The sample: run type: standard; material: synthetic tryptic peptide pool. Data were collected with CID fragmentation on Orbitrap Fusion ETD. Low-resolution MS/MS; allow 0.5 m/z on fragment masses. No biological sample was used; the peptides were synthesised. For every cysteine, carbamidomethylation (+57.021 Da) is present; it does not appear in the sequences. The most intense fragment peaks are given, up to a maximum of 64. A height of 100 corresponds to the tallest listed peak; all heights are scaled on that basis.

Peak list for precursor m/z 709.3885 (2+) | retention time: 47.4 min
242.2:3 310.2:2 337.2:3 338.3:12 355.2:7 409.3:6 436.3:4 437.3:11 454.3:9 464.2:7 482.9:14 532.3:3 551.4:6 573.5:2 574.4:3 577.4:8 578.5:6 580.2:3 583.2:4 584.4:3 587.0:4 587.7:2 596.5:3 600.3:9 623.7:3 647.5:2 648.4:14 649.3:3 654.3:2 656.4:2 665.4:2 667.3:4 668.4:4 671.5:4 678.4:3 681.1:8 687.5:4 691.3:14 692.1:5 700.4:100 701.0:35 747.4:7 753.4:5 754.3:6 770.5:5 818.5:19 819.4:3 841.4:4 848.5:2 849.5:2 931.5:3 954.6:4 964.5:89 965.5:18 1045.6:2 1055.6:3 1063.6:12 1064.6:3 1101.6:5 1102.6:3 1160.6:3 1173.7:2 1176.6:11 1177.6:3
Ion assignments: 700.4 = precursor-H2O 2+ | 818.5 = y8 | 648.4 = y6 | 600.3 = b5 | 577.4 = y5 | 464.2 = y4 | 747.4 = y7 | 355.2 = b3-H2O | 753.4 = b7-NH3 | 770.5 = b7 | 583.2 = b5-NH3 | 671.5 = b6 | 954.6 = b9 | 841.4 = b8 | 819.4 = y8 M+1 | 931.5 = y9 | 1160.6 = y11 | 649.3 = y6 M+1 | 1055.6 = b10 | 1045.6 = y10 | 654.3 = b6-NH3
Match: AWDNIAVALTTSR
How sure: very likely
Molecular formula: C62H100N18O20
Calculated mass: 1416.7361 Da
Error: +18.6 ppm
Share of listed intensity explained: 39%
Bonds covered: 9 of 12
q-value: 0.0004
Precursor neutral mass: 1416.762 Da